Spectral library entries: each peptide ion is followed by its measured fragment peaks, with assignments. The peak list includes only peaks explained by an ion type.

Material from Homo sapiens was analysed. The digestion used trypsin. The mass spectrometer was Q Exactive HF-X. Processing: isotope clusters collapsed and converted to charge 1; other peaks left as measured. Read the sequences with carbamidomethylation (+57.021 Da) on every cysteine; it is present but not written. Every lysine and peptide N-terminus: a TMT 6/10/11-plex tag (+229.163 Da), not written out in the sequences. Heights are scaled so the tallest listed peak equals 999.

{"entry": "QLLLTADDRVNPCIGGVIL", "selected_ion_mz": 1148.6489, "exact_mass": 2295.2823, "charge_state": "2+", "mass": [230.171,245.186,258.091,330.234,358.229,443.318,471.314,556.403,584.398,697.482,798.530,984.594,1099.621,1197.679,1255.722,1312.705,1468.834,1498.768,1599.817,1697.922,1712.902,1725.918,1825.986,1896.025,1939.071,1953.046,2024.119,2052.116,2165.198,2296.292], "height": [822,63,139,355,999,135,702,85,560,249,128,165,78,218,78,330,144,70,179,106,173,176,141,75,117,382,202,204,93,437], "assignment": ["tag ion","y2","int. PC","a1","b1","a2","b2","a3","b3","b4","b5","b7","b8","y11","b9","y12","b11","y14","y15","a13","y16","b13","y17","b15","y18","b16","a17","b17","b18","precursor"]}
Probability correct: 99%